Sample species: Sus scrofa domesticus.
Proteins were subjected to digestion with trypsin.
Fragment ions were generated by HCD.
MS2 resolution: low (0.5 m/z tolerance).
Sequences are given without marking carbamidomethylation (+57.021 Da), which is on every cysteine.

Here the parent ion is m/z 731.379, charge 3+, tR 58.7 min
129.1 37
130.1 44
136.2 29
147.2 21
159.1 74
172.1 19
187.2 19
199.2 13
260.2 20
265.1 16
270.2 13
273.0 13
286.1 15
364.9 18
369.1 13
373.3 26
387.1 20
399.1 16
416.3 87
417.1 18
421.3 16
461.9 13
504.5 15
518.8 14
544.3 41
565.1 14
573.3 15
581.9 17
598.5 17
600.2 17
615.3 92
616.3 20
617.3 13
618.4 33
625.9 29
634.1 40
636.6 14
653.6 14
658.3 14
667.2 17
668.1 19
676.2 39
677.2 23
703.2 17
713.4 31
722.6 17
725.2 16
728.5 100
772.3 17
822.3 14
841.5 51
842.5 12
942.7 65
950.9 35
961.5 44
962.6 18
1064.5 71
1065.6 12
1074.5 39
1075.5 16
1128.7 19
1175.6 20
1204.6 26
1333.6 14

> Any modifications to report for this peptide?
No, there is none to report.

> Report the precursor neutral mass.
That works out to 2191.115 Da: (m/z − 1.00728) × 3.

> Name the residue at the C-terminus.
Arginine, i.e. R.

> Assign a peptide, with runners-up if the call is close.
#1 YEGPKTDCIWTILAKPGSR | 99%

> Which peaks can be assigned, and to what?
147.2 b2^2, 159.1 W immonium, 265.1 a2, 273.0 y5^2, 364.9 y7^2, 416.3 y4, 417.1 y4 M+1, 421.3 y8^2, 544.3 y5, 565.1 y10^2, 615.3 y6, 616.3 y6 M+1, 625.9 b10^2, 634.1 y17^3, 658.3 b6-18, 676.2 b6 or b11^2, 728.5 y7, 841.5 y8, 842.5 y8 M+1, 942.7 y9, 950.9 y17^2, 1064.5 b9, 1065.6 b9 M+1, 1128.7 y10, 1333.6 b11-18

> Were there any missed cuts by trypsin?
The missed-cleavage count is 1, with no cut after K5.

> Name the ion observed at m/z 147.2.
m/z 147.2: b2^2, the first 2 residues (YE), charge 2+.